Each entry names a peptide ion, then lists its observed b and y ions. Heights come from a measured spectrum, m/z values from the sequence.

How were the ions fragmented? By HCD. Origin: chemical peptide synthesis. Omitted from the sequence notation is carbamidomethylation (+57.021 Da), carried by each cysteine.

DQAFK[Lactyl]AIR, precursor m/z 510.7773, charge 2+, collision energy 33
175.12 : 367 [y1]
244.09 : 502 [b2]
288.20 : 176 [y2]
315.13 : 133 [b3]
353.72 : 59 [y5++]
359.24 : 250 [y3]
559.36 : 346 [y4]
706.42 : 507 [y5]
777.46 : 999 [y6]

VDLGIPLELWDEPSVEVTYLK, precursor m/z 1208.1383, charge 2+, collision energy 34
147.11 : 151 [y1]
260.20 : 171 [y2]
328.19 : 141 [b3]
385.21 : 999 [b4]
498.29 : 164 [b5]
524.31 : 380 [y4]
623.38 : 138 [y5]
752.42 : 199 [y6]
1035.57 : 883 [y9]
1164.61 : 261 [y10]
1279.64 : 447 [y11]
1465.72 : 466 [y12]
1578.81 : 204 [y13]
1917.98 : 323 [y16]

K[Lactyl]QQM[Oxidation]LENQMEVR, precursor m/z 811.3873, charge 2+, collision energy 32
175.12 : 812 [y1]
274.19 : 402 [y2]
329.18 : 999 [b2]
403.23 : 151 [y3]
453.21 : 10 [y7++]
457.24 : 389 [b3]
534.27 : 301 [y4]
544.76 : 13 [b8++]
583.27 : 5 [y9++]
604.28 : 84 [b4]
662.33 : 250 [y5]
717.36 : 53 [b5]
776.37 : 562 [y6]
846.40 : 40 [b6]
905.41 : 582 [y7]
960.45 : 51 [b7]
1018.50 : 371 [y8]
1165.53 : 171 [y9]
1293.59 : 361 [y10]
1447.66 : 4 [b11]

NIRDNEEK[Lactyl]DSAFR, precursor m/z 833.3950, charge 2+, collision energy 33
175.12 : 704 [y1]
228.13 : 107 [b2]
322.19 : 67 [y2]
384.24 : 99 [b3]
393.22 : 51 [y3]
480.26 : 999 [y4]
499.26 : 191 [b4]
593.77 : 35 [b9++]
595.28 : 97 [y5]
613.31 : 42 [b5]
719.83 : 79 [y11++]
742.35 : 148 [b6]
776.37 : 33 [y12++]
795.40 : 149 [y6]
871.39 : 185 [b7]
924.44 : 189 [y7]
1053.48 : 93 [y8]
1071.51 : 58 [b8]
1167.53 : 247 [y9]
1186.53 : 840 [b9]
1273.57 : 76 [b10]
1282.55 : 302 [y10]
1344.60 : 159 [b11]
1491.67 : 120 [b12]

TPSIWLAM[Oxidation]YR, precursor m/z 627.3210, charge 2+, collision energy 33
175.12 : 626 [y1]
199.11 : 226 [b2]
556.25 : 300 [y4]
585.30 : 225 [b5]
916.46 : 999 [b8]

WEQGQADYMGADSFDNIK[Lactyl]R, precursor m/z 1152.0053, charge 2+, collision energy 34
175.12 : 418 [y1]
316.13 : 211 [b2]
375.24 : 185 [y2]
444.19 : 117 [b3]
501.21 : 72 [b4]
602.36 : 599 [y4]
717.39 : 133 [y5]
864.46 : 75 [y6]
951.49 : 700 [y7]
1066.52 : 219 [y8]
1137.55 : 144 [y9]
1194.57 : 999 [y10]
1325.62 : 472 [y11]
1488.68 : 399 [y12]
1603.71 : 274 [y13]
1674.74 : 326 [y14]
1859.82 : 144 [y16]

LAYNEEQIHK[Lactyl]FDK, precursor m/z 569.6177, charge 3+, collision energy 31
147.11 : 999 [y1]
185.13 : 241 [b2]
262.14 : 51 [y2]
373.70 : 9 [y5++]
409.21 : 24 [y3]
430.24 : 6 [y6++]
462.23 : 55 [b4]
494.27 : 21 [y7++]
558.79 : 65 [y8++]
609.32 : 69 [y4]
623.31 : 45 [y9++]
680.33 : 76 [y10++]
723.36 : 61 [b11++]
746.38 : 178 [y5]
761.86 : 146 [y11++]
797.38 : 119 [y12++]
848.38 : 10 [b7]
859.47 : 16 [y6]
987.53 : 33 [y7]
1116.57 : 53 [y8]
1245.61 : 69 [y9]
1359.65 : 8 [y10]

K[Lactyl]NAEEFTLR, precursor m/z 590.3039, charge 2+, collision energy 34
175.12 : 185 [y1]
288.20 : 72 [y2]
315.17 : 327 [b2]
386.20 : 156 [b3]
389.25 : 121 [y3]
515.25 : 21 [b4]
536.32 : 258 [y4]
665.36 : 368 [y5]
794.40 : 419 [y6]
865.44 : 999 [y7]
979.48 : 677 [y8]